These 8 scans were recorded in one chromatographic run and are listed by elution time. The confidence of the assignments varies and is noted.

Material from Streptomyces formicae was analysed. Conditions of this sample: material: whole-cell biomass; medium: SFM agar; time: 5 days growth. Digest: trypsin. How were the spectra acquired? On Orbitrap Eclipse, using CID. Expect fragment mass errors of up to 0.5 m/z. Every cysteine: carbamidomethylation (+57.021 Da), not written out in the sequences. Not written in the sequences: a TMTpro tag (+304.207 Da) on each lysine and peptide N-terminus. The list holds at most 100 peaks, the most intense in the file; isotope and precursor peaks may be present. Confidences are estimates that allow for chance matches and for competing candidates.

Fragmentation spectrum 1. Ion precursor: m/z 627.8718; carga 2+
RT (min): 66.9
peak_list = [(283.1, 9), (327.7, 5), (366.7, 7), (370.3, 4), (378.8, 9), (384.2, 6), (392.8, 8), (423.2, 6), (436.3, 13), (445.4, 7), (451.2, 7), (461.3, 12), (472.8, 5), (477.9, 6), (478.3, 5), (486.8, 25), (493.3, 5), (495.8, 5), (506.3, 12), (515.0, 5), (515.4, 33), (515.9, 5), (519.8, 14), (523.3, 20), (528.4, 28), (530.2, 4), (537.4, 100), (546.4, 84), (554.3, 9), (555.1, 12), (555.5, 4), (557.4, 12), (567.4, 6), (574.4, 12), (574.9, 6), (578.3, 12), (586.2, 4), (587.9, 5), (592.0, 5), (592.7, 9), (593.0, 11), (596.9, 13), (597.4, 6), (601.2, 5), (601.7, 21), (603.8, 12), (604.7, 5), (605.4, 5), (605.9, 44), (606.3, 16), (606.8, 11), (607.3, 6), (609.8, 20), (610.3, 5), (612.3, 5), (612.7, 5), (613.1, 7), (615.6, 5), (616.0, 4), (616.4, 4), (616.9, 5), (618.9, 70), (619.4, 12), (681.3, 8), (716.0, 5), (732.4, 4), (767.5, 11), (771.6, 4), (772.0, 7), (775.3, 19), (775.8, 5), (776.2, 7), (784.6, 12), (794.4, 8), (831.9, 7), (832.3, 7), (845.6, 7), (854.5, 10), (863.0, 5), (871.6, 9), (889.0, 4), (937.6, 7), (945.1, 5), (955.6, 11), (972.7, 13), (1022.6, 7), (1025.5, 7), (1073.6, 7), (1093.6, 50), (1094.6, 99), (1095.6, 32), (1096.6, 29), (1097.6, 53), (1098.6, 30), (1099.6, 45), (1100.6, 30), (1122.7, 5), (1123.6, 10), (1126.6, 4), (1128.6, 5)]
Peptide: RLPLSTTY
P(correct): 0.95
Mods: only the fixed ones
Elemental formula: C51[13C]7H96N12[15N]2O16
Precursor mass error: -1.1 ppm
Bonds covered: 6 of 7
Taxon: Streptomyces formicae
Cleavage: one end was not made by the enzyme
Residues the ladder does not order: P3-L4
Assigned peaks: {"283.1": "y(2)", "384.2": "y(3)", "681.3": "y(6)", "794.4": "y(7)", "461.3": "b(1)", "574.4": "b(2)", "784.6": "b(4)", "871.6": "b(5)", "972.7": "b(6)", "1073.6": "b(7)", "537.4": "b(7) 2+", "557.4": "b(2)-NH3", "767.5": "b(4)-NH3", "854.5": "b(5)-NH3", "955.6": "b(6)-NH3", "546.4": "a(2)", "618.9": "p-H2O 2+"}

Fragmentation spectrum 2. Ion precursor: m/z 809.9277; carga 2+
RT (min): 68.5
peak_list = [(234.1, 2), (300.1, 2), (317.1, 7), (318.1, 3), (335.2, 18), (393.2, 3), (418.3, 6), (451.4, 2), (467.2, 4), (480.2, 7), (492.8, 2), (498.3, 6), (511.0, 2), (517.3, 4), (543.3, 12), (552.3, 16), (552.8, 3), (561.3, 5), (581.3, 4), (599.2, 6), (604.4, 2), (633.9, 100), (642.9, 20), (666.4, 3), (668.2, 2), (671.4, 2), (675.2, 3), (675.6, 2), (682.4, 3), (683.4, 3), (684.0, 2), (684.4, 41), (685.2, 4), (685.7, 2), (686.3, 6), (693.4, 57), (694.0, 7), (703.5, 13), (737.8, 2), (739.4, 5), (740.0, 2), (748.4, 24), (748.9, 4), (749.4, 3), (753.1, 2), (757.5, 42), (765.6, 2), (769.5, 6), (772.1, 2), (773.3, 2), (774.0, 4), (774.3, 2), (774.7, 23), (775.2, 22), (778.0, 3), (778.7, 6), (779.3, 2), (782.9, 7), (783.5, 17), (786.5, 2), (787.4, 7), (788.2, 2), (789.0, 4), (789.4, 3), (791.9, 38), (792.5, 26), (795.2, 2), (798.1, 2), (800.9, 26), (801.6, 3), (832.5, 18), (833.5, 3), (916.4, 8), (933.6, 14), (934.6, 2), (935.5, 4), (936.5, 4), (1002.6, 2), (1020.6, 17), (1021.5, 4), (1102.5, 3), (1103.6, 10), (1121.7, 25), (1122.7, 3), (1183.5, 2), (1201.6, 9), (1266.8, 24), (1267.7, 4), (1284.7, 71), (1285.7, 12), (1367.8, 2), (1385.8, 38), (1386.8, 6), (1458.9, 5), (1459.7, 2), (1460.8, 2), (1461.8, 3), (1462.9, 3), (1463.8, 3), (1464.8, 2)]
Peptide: IVSVETSTYTQS
P(correct): 0.99
Mods: only the fixed ones
Elemental formula: C64[13C]7H116N14[15N]2O26
Precursor mass error: -0.8 ppm
Bonds covered: 10 of 11
Taxon: Streptomyces formicae
Cleavage: one end was not made by the enzyme
Residues the ladder does not order: Q11-S12
Assigned peaks: {"335.2": "y(3)", "498.3": "y(4)", "599.2": "y(5)", "686.3": "y(6)", "787.4": "y(7)", "916.4": "y(8)", "1102.5": "y(10)", "1201.6": "y(11)", "418.3": "b(1)", "517.3": "b(2)", "604.4": "b(3)", "703.5": "b(4)", "832.5": "b(5)", "933.6": "b(6)", "1020.6": "b(7)", "1121.7": "b(8)", "1284.7": "b(9)", "1385.8": "b(10)", "317.1": "y(3)-H2O", "480.2": "y(4)-H2O", "581.3": "y(5)-H2O", "1183.5": "y(11)-H2O", "1002.6": "b(7)-H2O", "1103.6": "b(8)-H2O", "1266.8": "b(9)-H2O", "1367.8": "b(10)-H2O", "800.9": "p-H2O 2+", "788.2": "y(7) 13C", "833.5": "b(5) 13C", "934.6": "b(6) 13C", "1021.5": "b(7) 13C", "1122.7": "b(8) 13C", "1267.7": "b(9)-H2O 13C", "1285.7": "b(9) 13C", "1386.8": "b(10) 13C"}

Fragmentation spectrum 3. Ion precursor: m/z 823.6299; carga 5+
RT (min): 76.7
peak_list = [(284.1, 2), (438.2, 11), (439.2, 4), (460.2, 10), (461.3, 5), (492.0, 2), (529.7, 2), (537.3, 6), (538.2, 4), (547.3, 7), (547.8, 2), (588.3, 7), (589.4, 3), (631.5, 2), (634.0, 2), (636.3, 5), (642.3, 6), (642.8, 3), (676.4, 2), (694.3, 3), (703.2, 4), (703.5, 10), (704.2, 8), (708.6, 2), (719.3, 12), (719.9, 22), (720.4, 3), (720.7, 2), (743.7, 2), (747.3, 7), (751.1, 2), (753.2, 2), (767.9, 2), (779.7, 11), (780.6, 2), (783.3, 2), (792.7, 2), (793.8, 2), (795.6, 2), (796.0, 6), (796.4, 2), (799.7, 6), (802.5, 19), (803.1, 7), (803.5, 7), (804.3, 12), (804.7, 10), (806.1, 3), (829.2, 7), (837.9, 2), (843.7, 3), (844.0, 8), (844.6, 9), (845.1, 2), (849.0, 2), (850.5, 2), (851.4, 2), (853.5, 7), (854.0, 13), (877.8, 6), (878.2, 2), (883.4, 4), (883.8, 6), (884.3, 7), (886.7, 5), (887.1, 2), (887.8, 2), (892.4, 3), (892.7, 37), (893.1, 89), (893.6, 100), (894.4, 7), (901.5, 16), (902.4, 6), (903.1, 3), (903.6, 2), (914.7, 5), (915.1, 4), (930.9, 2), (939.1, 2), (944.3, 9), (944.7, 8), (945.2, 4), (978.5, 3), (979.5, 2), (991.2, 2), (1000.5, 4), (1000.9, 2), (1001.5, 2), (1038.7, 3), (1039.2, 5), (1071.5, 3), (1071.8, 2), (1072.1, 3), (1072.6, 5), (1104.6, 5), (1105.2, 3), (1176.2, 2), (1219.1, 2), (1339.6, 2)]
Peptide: SKPGDPALVLTN(deam)GHCVESGFPGPGEVVVDQPSTR picked at isotope +1
P(correct): 0.90
Mods: deamidation on N12
Elemental formula: C167[13C]14H288N44[15N]4O58S
Bonds covered: 10 of 33
Taxon: Streptomyces formicae
Residues the ladder does not order: S1-T11, N12-G19, P21-G22, P23-E25, P31-R34
Assigned peaks: {"460.2": "y(4)", "588.3": "y(5)", "703.5": "y(6)", "802.5": "y(7)", "901.5": "y(8)", "1000.5": "y(9)", "719.3": "y(14) 2+", "844.6": "b(11) 2+", "844.0": "b(19) 3+", "893.1": "b(20) 3+", "944.3": "b(22) 3+", "893.6": "a(3)", "589.4": "y(5) 13C", "902.4": "y(8) 13C"}

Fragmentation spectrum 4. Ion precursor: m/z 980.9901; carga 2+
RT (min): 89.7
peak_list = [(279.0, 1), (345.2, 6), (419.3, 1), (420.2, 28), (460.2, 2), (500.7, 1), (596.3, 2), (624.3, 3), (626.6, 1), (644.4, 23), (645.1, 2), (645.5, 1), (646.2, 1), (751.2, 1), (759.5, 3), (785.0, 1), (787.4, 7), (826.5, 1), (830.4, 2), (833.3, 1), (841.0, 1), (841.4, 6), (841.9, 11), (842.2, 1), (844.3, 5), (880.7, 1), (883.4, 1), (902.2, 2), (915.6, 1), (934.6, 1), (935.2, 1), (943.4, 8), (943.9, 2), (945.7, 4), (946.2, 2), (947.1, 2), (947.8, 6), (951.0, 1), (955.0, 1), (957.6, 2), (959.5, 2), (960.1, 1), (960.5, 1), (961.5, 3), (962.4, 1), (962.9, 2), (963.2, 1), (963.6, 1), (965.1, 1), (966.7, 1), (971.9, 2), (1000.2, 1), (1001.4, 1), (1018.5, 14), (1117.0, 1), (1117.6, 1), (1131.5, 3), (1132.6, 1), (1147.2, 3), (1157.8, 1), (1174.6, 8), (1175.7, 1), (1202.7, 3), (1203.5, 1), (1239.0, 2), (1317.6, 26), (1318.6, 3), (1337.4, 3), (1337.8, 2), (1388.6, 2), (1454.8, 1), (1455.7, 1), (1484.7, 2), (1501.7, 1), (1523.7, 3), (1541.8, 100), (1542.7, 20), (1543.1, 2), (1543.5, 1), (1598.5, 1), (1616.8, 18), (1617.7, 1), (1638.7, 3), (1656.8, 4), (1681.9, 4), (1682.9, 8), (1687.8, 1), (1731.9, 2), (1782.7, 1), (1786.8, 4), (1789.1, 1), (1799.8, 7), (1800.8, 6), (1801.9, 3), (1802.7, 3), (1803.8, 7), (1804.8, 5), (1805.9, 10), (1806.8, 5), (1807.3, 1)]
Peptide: N(deam)GFYGVGMADALDAVR
P(correct): 0.98
Mods: deamidation on N1
Elemental formula: C80[13C]7H134N20[15N]2O27S
Precursor mass error: -1.5 ppm
Bonds covered: 11 of 15
Taxon: Streptomyces formicae
Residues the ladder does not order: G2-F3, A11-D13, A14-V15
Assigned peaks: {"345.2": "y(3)", "644.4": "y(6)", "830.4": "y(8)", "961.5": "y(9)", "1018.5": "y(10)", "1174.6": "y(12)", "1541.8": "y(15)", "420.2": "b(1)", "624.3": "b(3)", "787.4": "b(4)", "844.3": "b(5)", "1131.5": "b(8)", "1202.7": "b(9)", "1317.6": "b(10)", "1616.8": "b(13)", "1786.8": "b(15)", "1523.7": "y(15)-H2O", "962.4": "y(9) 13C", "1132.6": "b(8) 13C", "1175.7": "y(12) 13C", "1318.6": "b(10) 13C", "1542.7": "y(15) 13C", "1617.7": "b(13) 13C"}

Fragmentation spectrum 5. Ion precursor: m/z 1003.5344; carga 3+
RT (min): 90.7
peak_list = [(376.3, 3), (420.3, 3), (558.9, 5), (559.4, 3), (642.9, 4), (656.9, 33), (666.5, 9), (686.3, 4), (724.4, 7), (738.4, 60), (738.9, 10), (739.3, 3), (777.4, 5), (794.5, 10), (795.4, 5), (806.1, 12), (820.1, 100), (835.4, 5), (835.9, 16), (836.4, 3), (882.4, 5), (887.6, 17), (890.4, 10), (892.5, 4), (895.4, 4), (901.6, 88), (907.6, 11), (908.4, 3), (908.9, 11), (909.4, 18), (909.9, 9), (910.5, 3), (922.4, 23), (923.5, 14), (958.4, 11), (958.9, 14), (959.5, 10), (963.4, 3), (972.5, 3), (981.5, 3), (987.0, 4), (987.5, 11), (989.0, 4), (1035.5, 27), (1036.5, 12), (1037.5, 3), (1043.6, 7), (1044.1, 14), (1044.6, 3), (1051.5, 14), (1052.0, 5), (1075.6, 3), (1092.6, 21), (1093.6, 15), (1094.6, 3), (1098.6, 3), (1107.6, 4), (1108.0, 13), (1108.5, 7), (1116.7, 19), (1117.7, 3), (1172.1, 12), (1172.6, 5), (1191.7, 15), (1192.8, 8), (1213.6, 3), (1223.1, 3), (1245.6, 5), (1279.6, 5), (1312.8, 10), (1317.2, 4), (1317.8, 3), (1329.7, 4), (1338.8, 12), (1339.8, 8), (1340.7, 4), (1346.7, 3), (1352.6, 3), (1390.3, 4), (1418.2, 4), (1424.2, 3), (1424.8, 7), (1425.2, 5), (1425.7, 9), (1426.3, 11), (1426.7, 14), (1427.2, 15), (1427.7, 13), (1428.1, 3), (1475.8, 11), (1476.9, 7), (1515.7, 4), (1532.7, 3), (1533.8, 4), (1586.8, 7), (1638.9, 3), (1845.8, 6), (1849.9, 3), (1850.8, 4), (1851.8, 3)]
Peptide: AAECADLPLTWHFVGQ(deam)LQTNK
P(correct): 0.90
Next best: AAECADLPLTWHFVGQLQ(deam)TNK 0.05
Mods: deamidation on Q16
Elemental formula: C123[13C]14H212N30[15N]4O39S
Precursor mass error: +3.0 ppm
Bonds covered: 14 of 20
Taxon: Streptomyces formicae
Residues the ladder does not order: A2-D6, P8-L9, T19-N20
Assigned peaks, taking the likeliest candidate: {"666.5": "y(3)", "794.5": "y(4)", "907.6": "y(5)", "738.9": "y(10) 2+", "882.4": "y(12) 2+", "1044.1": "y(15) 2+", "1317.2": "y(20) 2+", "376.3": "b(1)", "922.4": "b(6)", "1035.5": "b(7)", "1245.6": "b(9)", "1346.7": "b(10)", "1532.7": "b(11)", "835.9": "b(12) 2+", "909.4": "b(13) 2+", "958.9": "b(14) 2+", "987.0": "b(15) 2+", "1051.5": "b(16) 2+", "1108.0": "b(17) 2+", "1172.1": "b(18) 2+", "1279.6": "b(20) 2+", "777.4": "y(4)-NH3", "890.4": "y(5)-NH3", "1075.6": "y(7)-H2O", "1092.6": "y(16)-H2O 2+", "795.4": "y(4) 13C", "908.4": "y(5) 13C", "923.5": "b(6) 13C"}

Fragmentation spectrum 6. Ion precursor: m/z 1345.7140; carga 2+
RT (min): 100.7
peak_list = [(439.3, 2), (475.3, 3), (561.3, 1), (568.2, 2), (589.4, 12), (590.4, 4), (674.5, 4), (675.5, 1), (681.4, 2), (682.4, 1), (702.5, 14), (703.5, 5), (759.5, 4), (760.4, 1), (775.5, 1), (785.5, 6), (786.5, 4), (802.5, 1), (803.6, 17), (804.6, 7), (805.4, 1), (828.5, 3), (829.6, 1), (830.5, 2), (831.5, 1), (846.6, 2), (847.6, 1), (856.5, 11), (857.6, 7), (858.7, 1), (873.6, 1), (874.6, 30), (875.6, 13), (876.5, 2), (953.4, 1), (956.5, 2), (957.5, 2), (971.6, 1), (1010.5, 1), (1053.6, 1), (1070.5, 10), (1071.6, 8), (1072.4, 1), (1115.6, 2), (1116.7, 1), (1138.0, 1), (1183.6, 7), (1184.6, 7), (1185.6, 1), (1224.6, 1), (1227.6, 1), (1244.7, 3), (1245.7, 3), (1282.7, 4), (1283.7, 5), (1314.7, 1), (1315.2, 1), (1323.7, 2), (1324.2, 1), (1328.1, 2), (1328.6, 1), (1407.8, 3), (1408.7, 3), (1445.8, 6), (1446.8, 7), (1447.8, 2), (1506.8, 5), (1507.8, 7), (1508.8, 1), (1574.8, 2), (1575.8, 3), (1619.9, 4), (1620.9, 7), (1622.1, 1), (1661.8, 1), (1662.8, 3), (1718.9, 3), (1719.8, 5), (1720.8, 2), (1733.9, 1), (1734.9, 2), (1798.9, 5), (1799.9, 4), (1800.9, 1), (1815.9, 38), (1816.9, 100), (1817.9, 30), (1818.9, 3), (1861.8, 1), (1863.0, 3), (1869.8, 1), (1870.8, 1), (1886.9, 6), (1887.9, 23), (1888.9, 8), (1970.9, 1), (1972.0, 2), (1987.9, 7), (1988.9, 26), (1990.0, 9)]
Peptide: GLNITAPGSEYVINQFIETYR picked at isotope +1
P(correct): 0.95
Mods: only the fixed ones
Elemental formula: C116[13C]7H190N28[15N]2O37
Bonds covered: 15 of 20
Taxon: Streptomyces formicae
Residues the ladder does not order: G1-L2, G8-E10, T19-R21
Assigned peaks: {"439.3": "y(3)", "568.2": "y(4)", "681.4": "y(5)", "828.5": "y(6)", "956.5": "y(7)", "1070.5": "y(8)", "1183.6": "y(9)", "1282.7": "y(10)", "1445.8": "y(11)", "1718.9": "y(14)", "1815.9": "y(15)", "1886.9": "y(16)", "1987.9": "y(17)", "475.3": "b(2)", "589.4": "b(3)", "702.5": "b(4)", "803.6": "b(5)", "874.6": "b(6)", "1244.7": "b(10)", "1407.8": "b(11)", "1506.8": "b(12)", "1619.9": "b(13)", "1733.9": "b(14)", "1798.9": "y(15)-NH3", "785.5": "b(5)-H2O", "856.5": "b(6)-H2O", "674.5": "a(4)", "846.6": "a(6)", "590.4": "b(3) 13C", "682.4": "y(5) 13C", "703.5": "b(4) 13C", "804.6": "b(5) 13C", "829.6": "y(6) 13C", "875.6": "b(6) 13C", "1071.6": "y(8) 13C", "1408.7": "b(11) 13C", "1799.9": "y(15)-NH3 13C"}

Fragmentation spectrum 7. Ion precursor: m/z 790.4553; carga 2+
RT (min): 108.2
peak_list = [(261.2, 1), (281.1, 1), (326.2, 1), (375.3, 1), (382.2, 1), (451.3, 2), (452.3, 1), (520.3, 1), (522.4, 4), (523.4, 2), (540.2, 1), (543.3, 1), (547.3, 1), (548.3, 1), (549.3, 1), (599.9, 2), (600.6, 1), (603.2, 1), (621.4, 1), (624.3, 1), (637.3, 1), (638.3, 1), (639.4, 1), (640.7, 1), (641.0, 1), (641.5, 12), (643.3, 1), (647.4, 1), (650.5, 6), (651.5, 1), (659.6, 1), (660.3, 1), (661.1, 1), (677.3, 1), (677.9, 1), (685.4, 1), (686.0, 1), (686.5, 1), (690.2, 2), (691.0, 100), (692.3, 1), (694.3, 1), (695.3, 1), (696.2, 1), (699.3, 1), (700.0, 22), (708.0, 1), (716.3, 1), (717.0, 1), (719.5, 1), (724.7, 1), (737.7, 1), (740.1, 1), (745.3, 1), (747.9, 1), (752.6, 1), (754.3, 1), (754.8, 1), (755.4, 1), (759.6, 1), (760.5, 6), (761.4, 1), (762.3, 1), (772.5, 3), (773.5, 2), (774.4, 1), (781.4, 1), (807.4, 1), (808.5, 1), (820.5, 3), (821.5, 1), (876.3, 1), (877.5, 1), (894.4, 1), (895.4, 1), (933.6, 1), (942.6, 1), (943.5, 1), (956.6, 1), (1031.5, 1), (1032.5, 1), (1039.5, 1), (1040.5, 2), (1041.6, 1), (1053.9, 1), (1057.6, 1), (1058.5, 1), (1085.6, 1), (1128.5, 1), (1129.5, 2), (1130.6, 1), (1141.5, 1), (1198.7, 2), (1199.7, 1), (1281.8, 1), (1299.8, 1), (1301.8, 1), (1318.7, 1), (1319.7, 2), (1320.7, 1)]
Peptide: GWVIPVEITVY
P(correct): 0.60
Assigned peaks: {"820.5": "y(7)", "760.5": "b(4)", "1198.7": "b(8)", "700.0": "b(10) 2+", "761.4": "b(4) 13C", "821.5": "y(7) 13C", "1199.7": "b(8) 13C"}

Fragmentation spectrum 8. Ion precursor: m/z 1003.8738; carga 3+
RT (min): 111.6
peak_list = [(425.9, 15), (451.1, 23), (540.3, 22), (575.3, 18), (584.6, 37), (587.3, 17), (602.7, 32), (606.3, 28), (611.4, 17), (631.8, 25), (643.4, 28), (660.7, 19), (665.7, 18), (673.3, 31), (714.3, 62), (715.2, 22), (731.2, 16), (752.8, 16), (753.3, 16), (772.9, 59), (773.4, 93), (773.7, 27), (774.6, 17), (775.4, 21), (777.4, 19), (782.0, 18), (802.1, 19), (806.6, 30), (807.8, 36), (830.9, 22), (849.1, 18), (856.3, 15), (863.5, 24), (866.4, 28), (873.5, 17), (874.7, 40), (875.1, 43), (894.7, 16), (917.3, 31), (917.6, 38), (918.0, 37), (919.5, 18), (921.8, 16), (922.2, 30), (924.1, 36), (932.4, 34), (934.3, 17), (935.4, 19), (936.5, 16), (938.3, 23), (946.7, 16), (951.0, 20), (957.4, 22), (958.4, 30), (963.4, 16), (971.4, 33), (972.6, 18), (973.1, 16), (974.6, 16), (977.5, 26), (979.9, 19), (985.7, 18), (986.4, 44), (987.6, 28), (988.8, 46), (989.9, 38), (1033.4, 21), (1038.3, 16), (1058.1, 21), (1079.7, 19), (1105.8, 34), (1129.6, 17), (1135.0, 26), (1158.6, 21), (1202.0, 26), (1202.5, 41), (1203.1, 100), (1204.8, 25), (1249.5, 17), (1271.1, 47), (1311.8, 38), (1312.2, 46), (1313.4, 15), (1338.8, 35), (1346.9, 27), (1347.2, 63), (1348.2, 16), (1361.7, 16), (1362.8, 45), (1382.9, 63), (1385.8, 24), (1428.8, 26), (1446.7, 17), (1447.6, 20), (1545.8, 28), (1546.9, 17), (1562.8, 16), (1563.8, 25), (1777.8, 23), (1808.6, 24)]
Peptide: TGLVVLDMAGTTVADGGLVEQAFAAAAR picked at isotope +1
P(correct): 0.90
Mods: only the fixed ones
Elemental formula: C125[13C]7H219N33[15N]2O42S
Bonds covered: 11 of 27
Taxon: Streptomyces formicae
Residues the ladder does not order: T1-A9, A14-D15, E20-A22, F23-A25, A26-R28
Assigned peaks: {"606.3": "y(6)", "934.3": "y(9)", "1033.4": "y(10)", "1446.7": "y(15)", "1545.8": "y(16)", "773.4": "y(16) 2+", "874.7": "y(18) 2+", "1204.8": "b(9)", "1362.8": "b(11)", "1562.8": "b(13)", "875.1": "b(15) 2+", "932.4": "b(17) 2+", "988.8": "b(18) 2+", "1038.3": "b(19) 2+", "1202.5": "b(22) 2+", "1346.9": "b(25) 2+", "1129.6": "y(11)-NH3", "974.6": "a(7)", "1546.9": "y(16) 13C"}